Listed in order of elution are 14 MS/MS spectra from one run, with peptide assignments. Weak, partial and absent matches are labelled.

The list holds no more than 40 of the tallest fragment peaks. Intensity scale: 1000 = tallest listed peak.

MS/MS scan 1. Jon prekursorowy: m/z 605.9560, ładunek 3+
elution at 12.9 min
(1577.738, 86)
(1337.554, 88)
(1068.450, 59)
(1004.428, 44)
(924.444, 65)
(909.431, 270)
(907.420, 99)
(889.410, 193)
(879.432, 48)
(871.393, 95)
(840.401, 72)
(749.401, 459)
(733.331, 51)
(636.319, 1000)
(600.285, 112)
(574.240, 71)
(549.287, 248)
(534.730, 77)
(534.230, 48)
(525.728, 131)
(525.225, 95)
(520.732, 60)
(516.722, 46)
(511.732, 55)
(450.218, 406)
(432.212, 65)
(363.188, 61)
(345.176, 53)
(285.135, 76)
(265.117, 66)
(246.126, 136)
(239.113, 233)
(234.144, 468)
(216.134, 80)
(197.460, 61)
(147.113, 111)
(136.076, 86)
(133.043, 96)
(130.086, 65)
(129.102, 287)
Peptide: HTLKDN[Ammonia-loss]GGTC[Carbamidomethyl]ISVSESK
Assignment confidence: 0.60
Other candidates: nothing close
Peak annotations: 129.102 = y1-18 | 130.086 = y1-17 | 133.043 = imm(C(cam)) | 147.113 = y1 | 216.134 = y2-18 | 234.144 = y2 | 239.113 = b2 | 345.176 = y3-18 | 363.188 = y3 | 432.212 = y4-18 | 450.218 = y4 | 525.225 = b10-18^2 | 534.230 = b10^2 | 549.287 = y5 | 600.285 = prec-17^3 | 636.319 = y6 | 749.401 = y7 | 879.432 = a9 | 889.410 = b9-18 | 907.420 = b9 | 909.431 = y8 | 1577.738 = y15

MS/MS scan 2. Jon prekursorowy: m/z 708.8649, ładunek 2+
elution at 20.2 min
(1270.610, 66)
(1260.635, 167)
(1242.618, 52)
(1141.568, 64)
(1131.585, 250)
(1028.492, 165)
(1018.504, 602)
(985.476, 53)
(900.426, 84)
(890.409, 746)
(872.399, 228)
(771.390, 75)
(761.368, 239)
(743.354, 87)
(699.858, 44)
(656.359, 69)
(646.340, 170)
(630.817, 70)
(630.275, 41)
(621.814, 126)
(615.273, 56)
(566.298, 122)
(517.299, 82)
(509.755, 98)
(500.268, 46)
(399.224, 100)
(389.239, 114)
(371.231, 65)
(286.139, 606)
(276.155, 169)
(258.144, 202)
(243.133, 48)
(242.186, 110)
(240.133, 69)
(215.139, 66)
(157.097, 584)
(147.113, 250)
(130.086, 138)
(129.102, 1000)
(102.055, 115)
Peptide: GVELKEDEQLEK
Assignment confidence: 0.99
Other candidates: nothing close
Peak annotations: 102.055 = imm(E) | 129.102 = a2 | 130.086 = y1-17 | 147.113 = y1 | 157.097 = b2 | 215.139 = internal EL-28 | 242.186 = internal LK | 243.133 = internal EL | 258.144 = a3 | 276.155 = y2 | 286.139 = b3 | 371.231 = y3-18 | 389.239 = y3 | 399.224 = b4 | 500.268 = y4-17 | 509.755 = y8^2 | 517.299 = y4 | 566.298 = y9^2 | 621.814 = y10-18^2 | 630.817 = y10^2 | 646.340 = y5 | 656.359 = b6 | 699.858 = prec-18^2 | 743.354 = y6-18 | 761.368 = y6 | 771.390 = b7 | 872.399 = y7-18 | 890.409 = y7 | 900.426 = b8 | 1018.504 = y8 | 1028.492 = b9 | 1131.585 = y9 | 1141.568 = b10 | 1242.618 = y10-18 | 1260.635 = y10 | 1270.610 = b11

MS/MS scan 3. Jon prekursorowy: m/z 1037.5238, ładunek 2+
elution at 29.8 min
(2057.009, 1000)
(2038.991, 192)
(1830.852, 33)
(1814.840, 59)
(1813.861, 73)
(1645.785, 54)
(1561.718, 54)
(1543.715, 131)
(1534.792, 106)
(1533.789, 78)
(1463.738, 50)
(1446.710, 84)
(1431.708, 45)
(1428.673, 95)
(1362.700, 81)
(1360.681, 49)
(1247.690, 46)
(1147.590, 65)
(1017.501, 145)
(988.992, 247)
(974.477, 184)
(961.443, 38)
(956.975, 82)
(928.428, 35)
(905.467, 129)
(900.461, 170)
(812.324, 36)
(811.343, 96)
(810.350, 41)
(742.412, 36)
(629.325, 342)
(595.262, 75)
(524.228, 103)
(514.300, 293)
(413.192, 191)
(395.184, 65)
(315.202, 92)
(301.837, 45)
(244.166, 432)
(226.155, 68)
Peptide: QFHQATDVNKYIN[Deamidated]GAAAPK
Assignment confidence: 0.99
Other candidates: nothing close
Peak annotations: 226.155 = y2-18 | 244.166 = y2 | 315.202 = y3 | 395.184 = b3-18 | 413.192 = b3 | 514.300 = y6 | 524.228 = b4-17 | 595.262 = b5-17 | 629.325 = y7 | 742.412 = y8 | 810.350 = b7-18 | 811.343 = b7-17 | 905.467 = y9 | 1147.590 = y11 | 1428.673 = b12-17 | 1533.789 = y15 | 1534.792 = y15 isotope | 1543.715 = b13-17 | 1813.861 = b17-17 | 1830.852 = b17

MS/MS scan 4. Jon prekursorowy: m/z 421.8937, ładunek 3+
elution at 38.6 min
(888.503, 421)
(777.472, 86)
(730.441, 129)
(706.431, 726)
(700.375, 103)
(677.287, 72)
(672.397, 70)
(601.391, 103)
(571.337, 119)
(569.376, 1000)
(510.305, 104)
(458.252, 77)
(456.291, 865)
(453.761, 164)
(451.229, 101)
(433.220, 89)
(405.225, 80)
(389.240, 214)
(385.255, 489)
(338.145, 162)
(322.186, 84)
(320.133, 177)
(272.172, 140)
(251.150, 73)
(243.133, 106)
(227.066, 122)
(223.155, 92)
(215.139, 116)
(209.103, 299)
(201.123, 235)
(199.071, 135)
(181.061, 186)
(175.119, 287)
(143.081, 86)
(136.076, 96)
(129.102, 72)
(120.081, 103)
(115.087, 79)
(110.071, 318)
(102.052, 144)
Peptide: EDLEAHIAPLR
Assignment confidence: 0.99
Other candidates: nothing close
Peak annotations: 110.071 = imm(H) | 175.119 = y1 | 209.103 = internal AH | 215.139 = internal LE-28 | 223.155 = internal HI-28 | 227.066 = b2-18 | 243.133 = internal LE | 251.150 = internal HI | 320.133 = internal EAH-18 | 322.186 = internal AHI | 338.145 = internal EAH | 385.255 = y3 | 389.240 = y7^2 | 451.229 = internal LEAH | 453.761 = y8^2 | 456.291 = y4 | 510.305 = y9^2 | 569.376 = y5 | 677.287 = b6-18 | 706.431 = y6 | 777.472 = y7 | 888.503 = y8-18

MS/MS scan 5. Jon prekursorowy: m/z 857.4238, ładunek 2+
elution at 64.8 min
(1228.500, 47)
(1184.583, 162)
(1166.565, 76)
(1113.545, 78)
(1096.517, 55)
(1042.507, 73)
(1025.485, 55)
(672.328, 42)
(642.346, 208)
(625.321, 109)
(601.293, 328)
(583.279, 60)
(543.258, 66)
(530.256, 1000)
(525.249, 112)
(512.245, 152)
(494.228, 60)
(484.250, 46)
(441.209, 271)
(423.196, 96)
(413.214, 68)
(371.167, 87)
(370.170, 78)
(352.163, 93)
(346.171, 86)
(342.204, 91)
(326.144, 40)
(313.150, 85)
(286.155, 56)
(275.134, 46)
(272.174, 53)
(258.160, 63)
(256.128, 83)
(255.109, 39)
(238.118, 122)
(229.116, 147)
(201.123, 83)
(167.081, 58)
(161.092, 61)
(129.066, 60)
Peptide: DLLSNVGSGGAAAAPSAGGAA
Assignment confidence: 0.90
Other candidates: nothing close
Peak annotations: 129.066 = internal GA | 161.092 = y2 | 201.123 = a2 | 229.116 = b2 | 238.118 = internal APS-18 | 256.128 = internal APS | 275.134 = y4 | 313.150 = internal PSAG | 342.204 = b3 | 346.171 = y5 | 370.170 = internal PSAGG | 441.209 = internal PSAGGA | 512.245 = y7-18 | 530.256 = y7 | 583.279 = y8-18 | 601.293 = y8 | 625.321 = b6-17 | 642.346 = b6 | 672.328 = y9 | 1025.485 = b12-17 | 1042.507 = b12 | 1096.517 = b13-17 | 1113.545 = b13 | 1166.565 = b14-18 | 1184.583 = b14

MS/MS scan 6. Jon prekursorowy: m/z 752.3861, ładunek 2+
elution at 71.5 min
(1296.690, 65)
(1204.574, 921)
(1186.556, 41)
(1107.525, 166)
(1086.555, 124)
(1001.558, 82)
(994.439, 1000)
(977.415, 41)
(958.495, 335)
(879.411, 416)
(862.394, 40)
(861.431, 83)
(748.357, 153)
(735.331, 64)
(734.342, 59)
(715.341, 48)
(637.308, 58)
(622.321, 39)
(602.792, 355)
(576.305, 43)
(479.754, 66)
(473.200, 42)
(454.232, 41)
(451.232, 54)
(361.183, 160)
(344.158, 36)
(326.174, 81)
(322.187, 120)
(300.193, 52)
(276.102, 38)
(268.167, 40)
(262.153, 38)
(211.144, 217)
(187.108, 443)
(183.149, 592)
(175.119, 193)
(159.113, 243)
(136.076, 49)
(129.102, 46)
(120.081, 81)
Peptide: SVIPIN[Deamidated]QNWEFR
Assignment confidence: 0.98
Other candidates: nothing close
Peak annotations: 120.081 = imm(F) | 159.113 = a2 | 175.119 = y1 | 183.149 = internal IP-28 | 187.108 = b2 | 211.144 = internal IP | 300.193 = b3 | 322.187 = y2 | 326.174 = internal PIN[Deamidated] | 451.232 = y3 | 454.232 = internal PIN[Deamidated]Q | 602.792 = y9^2 | 637.308 = y4 | 879.411 = y6 | 977.415 = y7-17 | 994.439 = y7 | 1107.525 = y8 | 1186.556 = y9-18 | 1204.574 = y9

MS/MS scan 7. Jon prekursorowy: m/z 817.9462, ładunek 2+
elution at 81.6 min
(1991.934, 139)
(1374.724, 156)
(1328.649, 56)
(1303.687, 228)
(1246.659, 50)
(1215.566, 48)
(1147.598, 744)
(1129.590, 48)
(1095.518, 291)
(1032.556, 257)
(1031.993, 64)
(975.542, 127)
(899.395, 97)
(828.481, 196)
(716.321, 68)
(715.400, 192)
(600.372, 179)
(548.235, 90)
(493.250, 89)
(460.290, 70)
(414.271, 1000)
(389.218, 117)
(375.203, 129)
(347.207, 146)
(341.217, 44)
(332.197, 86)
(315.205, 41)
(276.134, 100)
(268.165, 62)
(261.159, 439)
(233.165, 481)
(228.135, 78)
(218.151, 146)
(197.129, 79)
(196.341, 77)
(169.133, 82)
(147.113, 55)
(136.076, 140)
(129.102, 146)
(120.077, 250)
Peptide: AFLGVM[Dioxidation]VLGAGVELAR
Assignment confidence: 0.25
Other candidates: nothing close
Peak annotations: 120.077 = imm(F) | 332.197 = b3 | 389.218 = b4 | 715.400 = y7 | 1129.590 = b12-18 | 1147.598 = b12 | 1246.659 = y12 | 1303.687 = y13

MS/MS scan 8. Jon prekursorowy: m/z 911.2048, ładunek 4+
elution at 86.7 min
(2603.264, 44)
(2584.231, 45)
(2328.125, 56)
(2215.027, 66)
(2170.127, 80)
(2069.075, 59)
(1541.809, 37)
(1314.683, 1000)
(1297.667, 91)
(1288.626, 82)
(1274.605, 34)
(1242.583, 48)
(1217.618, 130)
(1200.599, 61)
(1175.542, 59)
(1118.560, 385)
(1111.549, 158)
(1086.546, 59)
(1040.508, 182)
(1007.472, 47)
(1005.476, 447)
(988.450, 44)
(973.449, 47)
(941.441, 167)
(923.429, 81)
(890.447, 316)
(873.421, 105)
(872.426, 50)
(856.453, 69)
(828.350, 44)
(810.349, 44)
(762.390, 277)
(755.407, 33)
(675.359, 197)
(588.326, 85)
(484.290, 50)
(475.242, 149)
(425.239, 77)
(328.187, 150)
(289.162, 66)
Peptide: VLDMQD[Dehydrated]GSIVAMTETGDVKQNLPVIDQSSLWNR
Assignment confidence: 0.70
Other candidates: VLDMQDGS[Dehydrated]IVAMTETGDVKQNLPVIDQSSLWNR (prob. 0.15)
These differ only in where the modification sits.
Peak annotations, assuming the first: 289.162 = y2 | 328.187 = b3 | 425.239 = internal PVID | 475.242 = y3 | 484.290 = internal KQNL | 588.326 = y4 | 675.359 = y5 | 762.390 = y6 | 810.349 = b8-18 | 828.350 = b8 | 873.421 = y7-17 | 890.447 = y7 | 923.429 = b9-18 | 941.441 = b9 | 988.450 = y8-17 | 1005.476 = y8 | 1040.508 = b10 | 1111.549 = b11 | 1118.560 = y9 | 1217.618 = y10 | 1242.583 = b12 | 1314.683 = y11 | 1541.809 = y13 | 2069.075 = y18 | 2170.127 = y19 | 2215.027 = b21 | 2328.125 = b22

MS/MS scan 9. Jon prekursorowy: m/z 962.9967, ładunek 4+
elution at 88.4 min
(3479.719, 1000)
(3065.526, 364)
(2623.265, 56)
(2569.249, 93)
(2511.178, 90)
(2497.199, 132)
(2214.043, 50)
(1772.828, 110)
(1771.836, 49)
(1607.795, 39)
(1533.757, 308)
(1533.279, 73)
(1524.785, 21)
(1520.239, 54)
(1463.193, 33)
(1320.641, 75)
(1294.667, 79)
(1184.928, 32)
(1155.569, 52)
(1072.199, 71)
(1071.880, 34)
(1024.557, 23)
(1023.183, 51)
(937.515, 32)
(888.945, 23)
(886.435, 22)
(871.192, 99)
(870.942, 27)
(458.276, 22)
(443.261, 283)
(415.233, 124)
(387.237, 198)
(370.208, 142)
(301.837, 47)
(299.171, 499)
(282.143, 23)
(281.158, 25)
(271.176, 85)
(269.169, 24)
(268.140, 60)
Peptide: NALAPGLFPSELAAGLIGNRDPGTESFESPHFIPAQK
Assignment confidence: 0.90
Other candidates: nothing close
Peak annotations: 271.176 = a3 | 281.158 = b3-18 | 282.143 = b3-17 | 299.171 = b3 | 370.208 = b4 | 415.233 = internal PGLF | 443.261 = y4 | 886.435 = y16^2 | 937.515 = y8 | 1024.557 = y9 | 1155.569 = y21-17^2 | 1533.279 = y29^2 | 1771.836 = y16 | 2214.043 = y20 | 2497.199 = y23 | 3065.526 = y29 | 3479.719 = y33

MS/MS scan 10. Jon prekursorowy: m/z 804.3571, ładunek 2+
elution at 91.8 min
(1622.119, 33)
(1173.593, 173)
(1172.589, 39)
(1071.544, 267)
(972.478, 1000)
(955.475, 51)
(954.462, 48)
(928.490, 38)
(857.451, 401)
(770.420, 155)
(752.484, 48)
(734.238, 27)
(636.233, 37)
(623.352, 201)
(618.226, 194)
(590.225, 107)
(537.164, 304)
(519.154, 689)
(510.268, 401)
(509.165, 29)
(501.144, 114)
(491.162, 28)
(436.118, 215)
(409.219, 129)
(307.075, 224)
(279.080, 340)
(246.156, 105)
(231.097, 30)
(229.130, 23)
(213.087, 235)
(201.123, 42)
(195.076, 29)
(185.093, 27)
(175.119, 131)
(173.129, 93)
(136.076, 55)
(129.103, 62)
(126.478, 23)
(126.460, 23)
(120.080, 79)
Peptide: C[Pyro-carbamidomethyl]YETVDSFITYAR
Assignment confidence: 0.75
Other candidates: nothing close
Peak annotations: 120.080 = imm(F) | 136.076 = imm(Y) | 173.129 = internal TV-28 | 175.119 = y1 | 201.123 = internal TV | 213.087 = internal ET-18 | 229.130 = y2-17 | 231.097 = internal ET | 246.156 = y2 | 279.080 = a2 | 307.075 = b2 | 409.219 = y3 | 436.118 = b3 | 510.268 = y4 | 519.154 = b4-18 | 537.164 = b4 | 618.226 = b5-18 | 623.352 = y5 | 636.233 = b5 | 770.420 = y6 | 857.451 = y7 | 954.462 = y8-18 | 972.478 = y8 | 1071.544 = y9 | 1172.589 = y10

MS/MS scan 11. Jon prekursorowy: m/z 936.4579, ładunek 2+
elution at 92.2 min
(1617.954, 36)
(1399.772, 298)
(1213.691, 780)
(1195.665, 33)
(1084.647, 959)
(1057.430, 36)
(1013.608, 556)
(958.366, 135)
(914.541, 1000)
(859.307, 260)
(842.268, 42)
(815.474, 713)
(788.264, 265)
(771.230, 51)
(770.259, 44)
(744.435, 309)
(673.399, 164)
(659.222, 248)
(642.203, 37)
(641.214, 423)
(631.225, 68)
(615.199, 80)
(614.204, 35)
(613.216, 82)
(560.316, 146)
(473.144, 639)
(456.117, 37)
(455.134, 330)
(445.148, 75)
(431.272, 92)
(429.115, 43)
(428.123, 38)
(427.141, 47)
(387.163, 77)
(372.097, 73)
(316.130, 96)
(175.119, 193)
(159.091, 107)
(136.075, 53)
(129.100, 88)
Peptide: C[Carbamidomethyl]N[Ammonia-loss]NTWEAVVAAIEQKR
Assignment confidence: 0.35
Other candidates: C[Carbamidomethyl]NN[Ammonia-loss]TWEAVVAAIEQKR (prob. 0.35)
These differ only in where the modification sits.
Peak annotations, assuming the first: 159.091 = imm(W) | 175.119 = y1 | 316.130 = internal WE | 372.097 = b3 | 387.163 = internal WEA | 431.272 = y3 | 445.148 = a4 | 455.134 = b4-18 | 456.117 = b4-17 | 473.144 = b4 | 560.316 = y4 | 631.225 = a5 | 641.214 = b5-18 | 642.203 = b5-17 | 659.222 = b5 | 673.399 = y5 | 744.435 = y6 | 770.259 = b6-18 | 788.264 = b6 | 815.474 = y7 | 859.307 = b7 | 914.541 = y8 | 958.366 = b8 | 1013.608 = y9 | 1057.430 = b9 | 1084.647 = y10 | 1213.691 = y11 | 1399.772 = y12

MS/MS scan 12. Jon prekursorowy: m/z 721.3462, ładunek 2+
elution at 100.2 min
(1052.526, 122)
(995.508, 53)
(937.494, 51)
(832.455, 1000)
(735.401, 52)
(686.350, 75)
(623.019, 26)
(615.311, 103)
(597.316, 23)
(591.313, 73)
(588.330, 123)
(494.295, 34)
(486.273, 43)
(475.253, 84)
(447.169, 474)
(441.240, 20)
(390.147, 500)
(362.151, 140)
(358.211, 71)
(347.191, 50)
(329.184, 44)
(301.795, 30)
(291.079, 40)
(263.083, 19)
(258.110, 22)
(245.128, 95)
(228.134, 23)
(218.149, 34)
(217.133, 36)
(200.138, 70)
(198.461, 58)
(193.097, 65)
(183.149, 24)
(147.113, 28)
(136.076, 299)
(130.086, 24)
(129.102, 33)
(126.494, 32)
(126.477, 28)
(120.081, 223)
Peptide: C[Pyro-carbamidomethyl]FVGYPFLQEAK
Assignment confidence: 0.75
Other candidates: nothing close
Peak annotations: 120.081 = imm(F) | 129.102 = y1-18 | 130.086 = y1-17 | 136.076 = imm(Y) | 147.113 = y1 | 200.138 = y2-18 | 217.133 = internal PF-28 | 218.149 = y2 | 245.128 = internal PF | 258.110 = internal QE | 263.083 = a2 | 291.079 = b2 | 329.184 = y3-18 | 347.191 = y3 | 358.211 = internal PFL | 362.151 = a3 | 390.147 = b3 | 447.169 = b4 | 475.253 = y4 | 486.273 = internal PFLQ | 588.330 = y5 | 615.311 = internal PFLQE | 686.350 = internal PFLQEA | 735.401 = y6 | 832.455 = y7 | 995.508 = y8

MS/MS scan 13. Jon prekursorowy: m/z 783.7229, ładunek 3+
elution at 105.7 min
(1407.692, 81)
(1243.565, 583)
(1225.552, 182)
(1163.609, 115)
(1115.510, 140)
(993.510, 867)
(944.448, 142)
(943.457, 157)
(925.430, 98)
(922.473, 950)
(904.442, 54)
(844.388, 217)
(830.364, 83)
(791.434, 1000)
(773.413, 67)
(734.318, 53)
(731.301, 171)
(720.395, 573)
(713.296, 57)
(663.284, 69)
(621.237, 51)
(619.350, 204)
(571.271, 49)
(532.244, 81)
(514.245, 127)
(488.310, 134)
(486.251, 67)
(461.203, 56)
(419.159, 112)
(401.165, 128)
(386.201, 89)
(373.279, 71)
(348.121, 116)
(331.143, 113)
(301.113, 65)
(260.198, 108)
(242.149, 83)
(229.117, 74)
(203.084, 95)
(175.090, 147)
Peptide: LDGDIGC[Carbamidomethyl]LVN[Deamidated]GAGLAMATMDIIK
Assignment confidence: 0.95
Other candidates: nothing close
Peak annotations: 175.090 = internal AM-28 | 203.084 = internal AM | 229.117 = b2 | 242.149 = internal AGL | 260.198 = y2 | 301.113 = internal N[Deamidated]GAG | 331.143 = internal IGC[Carbamidomethyl] | 348.121 = internal TMD | 373.279 = y3 | 401.165 = b4 | 419.159 = internal ATMD | 461.203 = internal TMDI | 488.310 = y4 | 514.245 = b5 | 571.271 = b6 | 619.350 = y5 | 713.296 = b7-18 | 720.395 = y6 | 731.301 = b7 | 773.413 = y7-18 | 791.434 = y7 | 844.388 = b8 | 922.473 = y8 | 925.430 = b9-18 | 943.457 = b9 | 993.510 = y9 | 1115.510 = b11 | 1163.609 = y11 | 1225.552 = b13-18 | 1243.565 = b13

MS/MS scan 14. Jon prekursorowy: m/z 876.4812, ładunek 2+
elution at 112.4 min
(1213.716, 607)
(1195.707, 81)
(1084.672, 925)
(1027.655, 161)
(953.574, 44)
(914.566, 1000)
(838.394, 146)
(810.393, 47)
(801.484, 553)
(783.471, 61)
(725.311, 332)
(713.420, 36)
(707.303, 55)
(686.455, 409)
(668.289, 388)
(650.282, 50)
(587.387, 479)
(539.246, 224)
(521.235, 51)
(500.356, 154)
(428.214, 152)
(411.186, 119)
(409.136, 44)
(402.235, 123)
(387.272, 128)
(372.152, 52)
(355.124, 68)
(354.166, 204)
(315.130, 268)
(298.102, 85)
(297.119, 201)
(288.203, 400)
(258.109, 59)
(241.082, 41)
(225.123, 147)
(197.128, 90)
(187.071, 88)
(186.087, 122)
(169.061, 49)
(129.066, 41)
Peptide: [Glu->pyro-Glu]-ELEGQEGILDVSLVRL
Assignment confidence: 0.75
Other candidates: nothing close
Peak annotations: 169.061 = internal EG-18 | 186.087 = internal GQ | 187.071 = internal EG | 197.128 = a2 | 225.123 = b2 | 258.109 = internal QE | 288.203 = y2 | 297.119 = internal EGQ-18 | 315.130 = internal EGQ | 354.166 = b3 | 372.152 = internal GQEG | 387.272 = y3 | 411.186 = b4 | 428.214 = internal LEGQ | 500.356 = y4 | 521.235 = b5-18 | 539.246 = b5 | 587.387 = y5 | 650.282 = b6-18 | 668.289 = b6 | 686.455 = y6 | 707.303 = b7-18 | 725.311 = b7 | 783.471 = y7-18 | 801.484 = y7 | 838.394 = b8 | 914.566 = y8 | 1027.655 = y9 | 1084.672 = y10 | 1195.707 = y11-18 | 1213.716 = y11

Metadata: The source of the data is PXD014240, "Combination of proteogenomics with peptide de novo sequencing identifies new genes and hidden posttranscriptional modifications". This one is from Sordaria macrospora. The sample: strain: R19027 (wild type); genotype: wild type; genome: PRJNA391581; material: mycelium; time: 7 days; medium: BMM liquid medium; method: trypsin digestion, pH 8. Enzyme: trypsin.